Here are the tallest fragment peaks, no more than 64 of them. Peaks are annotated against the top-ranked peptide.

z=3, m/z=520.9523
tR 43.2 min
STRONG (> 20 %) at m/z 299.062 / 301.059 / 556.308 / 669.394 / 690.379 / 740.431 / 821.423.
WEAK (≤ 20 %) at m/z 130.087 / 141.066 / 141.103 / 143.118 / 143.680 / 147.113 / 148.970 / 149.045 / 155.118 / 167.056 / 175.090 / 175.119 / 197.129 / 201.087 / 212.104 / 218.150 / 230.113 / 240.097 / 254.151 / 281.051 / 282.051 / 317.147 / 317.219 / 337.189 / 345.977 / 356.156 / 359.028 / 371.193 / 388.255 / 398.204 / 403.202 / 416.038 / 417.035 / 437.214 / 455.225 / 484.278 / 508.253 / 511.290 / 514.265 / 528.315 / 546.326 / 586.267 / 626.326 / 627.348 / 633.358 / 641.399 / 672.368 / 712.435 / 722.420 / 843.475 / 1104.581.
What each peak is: 130.087 is y(1)-NH3; 147.113 is y(1); 201.087 is internal AE; 212.104 is internal GTA-H2O; 218.150 is y(2); 230.113 is internal GTA; 317.147 is internal SGTA; 317.219 is y(3); 371.193 is internal AEIG; 388.255 is y(4); 528.315 is y(6)-H2O; 546.326 is y(6); 556.308 is b(5); 633.358 is y(7); 641.399 is a(6); 669.394 is b(6); 672.368 is y(8)-H2O; 690.379 is y(8); 712.435 is a(7); 722.420 is b(7)-H2O; 740.431 is b(7); 821.423 is y(9)
Likeliest peptide: [Carbamidomethyl]-KAEIGIAMGSGTAVAK (65%); or something unlisted (35%)

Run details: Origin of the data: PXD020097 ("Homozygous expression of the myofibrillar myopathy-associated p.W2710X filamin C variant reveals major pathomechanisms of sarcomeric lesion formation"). Origin (species): Mus musculus. Experimental condition: material: soleus muscle fiber sarcoplasm, laser-microdissected; extract: tryptic digest. Digestion was done with trypsin. The measurements were made on Q Exactive.